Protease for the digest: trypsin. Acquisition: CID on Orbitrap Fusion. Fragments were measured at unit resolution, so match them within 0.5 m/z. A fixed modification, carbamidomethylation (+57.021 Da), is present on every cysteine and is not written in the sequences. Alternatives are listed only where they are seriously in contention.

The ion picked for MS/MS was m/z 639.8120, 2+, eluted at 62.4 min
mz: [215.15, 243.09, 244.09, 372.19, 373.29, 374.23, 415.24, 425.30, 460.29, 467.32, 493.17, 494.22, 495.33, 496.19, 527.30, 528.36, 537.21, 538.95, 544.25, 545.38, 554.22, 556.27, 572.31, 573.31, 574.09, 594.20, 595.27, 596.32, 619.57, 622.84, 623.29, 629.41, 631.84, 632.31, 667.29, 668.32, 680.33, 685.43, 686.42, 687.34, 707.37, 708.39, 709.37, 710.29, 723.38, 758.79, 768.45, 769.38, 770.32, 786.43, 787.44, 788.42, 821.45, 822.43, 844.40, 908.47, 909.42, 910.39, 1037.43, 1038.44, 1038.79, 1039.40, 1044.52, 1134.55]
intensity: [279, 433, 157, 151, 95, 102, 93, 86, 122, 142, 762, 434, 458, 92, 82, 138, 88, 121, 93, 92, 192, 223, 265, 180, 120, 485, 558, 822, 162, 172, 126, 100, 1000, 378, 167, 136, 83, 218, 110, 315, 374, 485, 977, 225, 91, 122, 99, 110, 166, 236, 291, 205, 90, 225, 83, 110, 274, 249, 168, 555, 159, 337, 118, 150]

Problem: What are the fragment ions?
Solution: 493.17 [y4+], 594.20 [y5+], 243.09 [b2+], 707.37 [y6+], 215.15 [a2+], 572.31 [b5+], 786.43 [b7+], 685.43 [b6+], 554.22 [b5-H2O+], 667.29 [b6-H2O+], 372.19 [b3+], 686.42 [b6+ 13C], 768.45 [b7-H2O+]

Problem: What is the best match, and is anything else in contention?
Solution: LEESLLTGCEK (prob. 0.99)

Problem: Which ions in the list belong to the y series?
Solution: y4, y5 and y6.

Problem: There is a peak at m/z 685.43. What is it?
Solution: That's b6+ at m/z 685.43, in other words the first 6 residues (LEESLL), charge 1+.

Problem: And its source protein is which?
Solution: Chalcone isomerase domain-containing protein (AB1Y20_022350, A0AB34JJA0), residues 126 to 136.